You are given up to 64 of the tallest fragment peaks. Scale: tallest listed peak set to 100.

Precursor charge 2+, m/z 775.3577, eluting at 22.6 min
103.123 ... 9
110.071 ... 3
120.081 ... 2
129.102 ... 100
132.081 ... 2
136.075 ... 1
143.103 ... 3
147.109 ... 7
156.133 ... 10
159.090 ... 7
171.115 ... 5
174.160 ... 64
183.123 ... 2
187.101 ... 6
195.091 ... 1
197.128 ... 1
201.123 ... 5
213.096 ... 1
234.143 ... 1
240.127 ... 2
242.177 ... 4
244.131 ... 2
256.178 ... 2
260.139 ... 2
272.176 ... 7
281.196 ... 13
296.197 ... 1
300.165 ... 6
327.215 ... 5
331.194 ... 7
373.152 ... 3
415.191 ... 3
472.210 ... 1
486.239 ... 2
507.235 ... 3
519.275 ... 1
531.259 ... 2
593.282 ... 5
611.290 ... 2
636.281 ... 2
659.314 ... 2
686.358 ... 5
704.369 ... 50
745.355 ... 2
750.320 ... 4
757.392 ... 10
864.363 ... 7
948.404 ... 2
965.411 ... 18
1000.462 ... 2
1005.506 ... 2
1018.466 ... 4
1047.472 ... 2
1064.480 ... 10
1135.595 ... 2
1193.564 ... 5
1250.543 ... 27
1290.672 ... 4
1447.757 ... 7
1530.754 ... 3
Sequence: LWGEVTNNESMNR - confident
Elemental formula: C64H100N20O23S; Theoretical neutral mass: 1548.6991 Da; Precursor mass error: +1.1 ppm; Observed mass: 1548.701 Da; Order not fixed by the main ion series: L1-W2, G3-E4, S10-R13
Peaks accounted for: 159.09 -> imm(W), 272.18 -> a2, 373.15 -> internal WGE, 486.24 -> b4, 507.24 -> y4, 636.28 -> y5, 686.36 -> b6, 750.32 -> y6, 864.36 -> y7, 965.41 -> y8, 1064.48 -> y9, 1250.54 -> y11

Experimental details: Enzyme used for proteolysis: trypsin.